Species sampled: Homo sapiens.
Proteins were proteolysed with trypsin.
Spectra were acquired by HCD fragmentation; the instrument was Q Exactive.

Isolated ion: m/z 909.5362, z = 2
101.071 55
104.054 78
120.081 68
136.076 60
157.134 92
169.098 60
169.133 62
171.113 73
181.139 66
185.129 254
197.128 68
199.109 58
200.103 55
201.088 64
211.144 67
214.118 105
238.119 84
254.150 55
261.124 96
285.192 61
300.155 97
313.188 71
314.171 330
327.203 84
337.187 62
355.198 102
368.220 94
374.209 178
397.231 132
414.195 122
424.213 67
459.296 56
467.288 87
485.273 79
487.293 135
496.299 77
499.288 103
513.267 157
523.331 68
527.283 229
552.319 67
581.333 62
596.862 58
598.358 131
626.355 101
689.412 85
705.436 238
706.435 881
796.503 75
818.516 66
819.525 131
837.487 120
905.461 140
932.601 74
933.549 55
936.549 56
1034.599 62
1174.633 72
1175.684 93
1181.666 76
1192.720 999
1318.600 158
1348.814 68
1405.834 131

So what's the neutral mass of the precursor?
Neutral mass: 1817.058 Da; formula: (m/z − 1.00728) × 2.

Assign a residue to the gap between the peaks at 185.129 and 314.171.
The observed gap, 129.042, agrees with the residue mass of glutamate (E), 129.043.

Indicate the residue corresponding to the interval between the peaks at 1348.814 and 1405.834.
Gap: 57.020 | Match: glycine (G) | Residue mass: 57.021

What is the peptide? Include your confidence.
IAEVGGVPYLLPLVNQK[Label:13C(6)15N(2)] [confident]

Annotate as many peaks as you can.
y3 +NQK[Label:13C(6)15N(2)] = 397.231; y4 +V = 496.299; y6 +PL = 706.435; y7 +L = 819.525; y8 +L = 932.601; y10 +PY = 1192.720; y10^2 = 596.862; y12 +GV = 1348.814; y13 +G = 1405.834; b2 +IA = 185.129; b3 +E = 314.171; b6 +VGG = 527.283; b7 +V = 626.355; y6-NH3 = 689.412; y10-NH3 = 1175.684; a2 = 157.134; a6 = 499.288; a7 = 598.358; int. VP-CO = 169.133; int. VP = 197.128; int. AE = 201.088; int. LP = 211.144; int. VN = 214.118; int. GVP = 254.150; int. PY = 261.124; int. AEV = 300.155; int. VGGV = 313.188; int. LVN = 327.203; int. PYL = 374.209; int. PYLL = 487.293; int. PLVNQ = 552.319; Q immonium = 101.071; Y immonium = 136.076

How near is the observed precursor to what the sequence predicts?
With a calculated m/z of 909.5344, the error comes to +2.0 ppm.

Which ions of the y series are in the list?
y3, y4, y6, y7, y8, y10, y12 and y13.

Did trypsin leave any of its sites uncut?
It has none.

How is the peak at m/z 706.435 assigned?
m/z: 706.435 | Ion: y6 | Description: the last 6 residues (PLVNQK), charge 1+